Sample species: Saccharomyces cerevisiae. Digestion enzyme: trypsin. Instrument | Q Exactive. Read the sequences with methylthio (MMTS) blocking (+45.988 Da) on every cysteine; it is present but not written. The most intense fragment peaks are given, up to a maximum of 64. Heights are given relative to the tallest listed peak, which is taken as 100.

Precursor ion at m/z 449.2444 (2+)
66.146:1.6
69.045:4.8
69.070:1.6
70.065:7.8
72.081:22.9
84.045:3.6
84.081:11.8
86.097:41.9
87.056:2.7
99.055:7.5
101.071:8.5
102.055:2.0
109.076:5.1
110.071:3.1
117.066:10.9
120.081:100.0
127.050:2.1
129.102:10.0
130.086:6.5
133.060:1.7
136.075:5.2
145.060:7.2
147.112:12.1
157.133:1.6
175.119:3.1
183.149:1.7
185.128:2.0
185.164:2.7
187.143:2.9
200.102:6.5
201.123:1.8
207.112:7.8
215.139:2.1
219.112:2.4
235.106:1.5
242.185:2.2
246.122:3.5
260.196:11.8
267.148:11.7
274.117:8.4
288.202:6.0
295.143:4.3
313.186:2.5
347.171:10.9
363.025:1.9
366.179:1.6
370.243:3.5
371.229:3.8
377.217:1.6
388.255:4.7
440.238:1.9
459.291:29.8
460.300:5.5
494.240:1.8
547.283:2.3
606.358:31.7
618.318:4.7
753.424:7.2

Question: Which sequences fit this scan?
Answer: GSFFAQLK
Est. probability: 0.99

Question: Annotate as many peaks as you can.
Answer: {"120.081": "Imm-F", "86.097": "Imm-L/I", "606.358": "y5", "459.291": "y4", "147.112": "y1", "260.196": "y2", "84.081": "Imm-K-NH3", "267.148": "int. FF-CO", "347.171": "int. FAQ", "117.066": "a2", "129.102": "y1-H2O", "101.071": "Imm-Q", "274.117": "b3-H2O", "207.112": "int. SF-CO", "753.424": "y6", "145.060": "b2", "130.086": "y1-NH3", "200.102": "int. AQ", "388.255": "y3", "295.143": "int. FF", "371.229": "y3-NH3", "84.045": "Imm-Q-NH3", "370.243": "y3-H2O", "313.186": "int. AQL", "219.112": "int. FA", "242.185": "y2-H2O", "127.050": "b2-H2O", "440.238": "precursor-H2O(2+)", "494.240": "int. FFAQ", "366.179": "int. FFA", "377.217": "y6(2+)", "235.106": "int. SF"}

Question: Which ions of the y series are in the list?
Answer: y1, y2, y3, y4, y5 and y6.

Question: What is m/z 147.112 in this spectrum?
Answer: m/z 147.112 is labelled y1, which refers to the last residue (K), charge 1+.

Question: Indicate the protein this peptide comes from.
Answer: DNA-directed RNA polymerase I subunit RPA135 (RPA135, P22138), residues 506 to 513.

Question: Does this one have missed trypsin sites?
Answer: No site was missed.